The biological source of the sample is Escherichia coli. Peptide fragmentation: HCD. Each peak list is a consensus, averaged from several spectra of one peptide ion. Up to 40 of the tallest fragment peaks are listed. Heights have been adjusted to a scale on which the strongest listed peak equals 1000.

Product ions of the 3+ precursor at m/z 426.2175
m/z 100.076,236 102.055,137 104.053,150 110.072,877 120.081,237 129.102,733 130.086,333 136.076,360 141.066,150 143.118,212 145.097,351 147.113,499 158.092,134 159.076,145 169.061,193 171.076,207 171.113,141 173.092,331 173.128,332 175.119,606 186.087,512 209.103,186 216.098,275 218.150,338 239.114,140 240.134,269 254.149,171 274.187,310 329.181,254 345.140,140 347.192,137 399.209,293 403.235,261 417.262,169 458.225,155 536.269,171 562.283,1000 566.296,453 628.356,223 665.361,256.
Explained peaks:
  102.055 imm(E)
  129.102 y1-H2O
  130.086 y1-NH3
  145.097 a2
  147.113 y1
  173.092 b2
  218.150 y2
  254.149 b3-H2O
  329.181 y3-H2O
  345.140 internal SQE
  347.192 y3
  458.225 y4-NH3
  562.283 y5
Peptide call: ATVTGDGLSQEAK
Est. probability: 0.90
Other contenders: -
PTMs: none
Explained intensity: 38%
Protein: Potassium binding protein Kbp (kbp, P0ADE6)
Residues: 55-67
Organism: Escherichia coli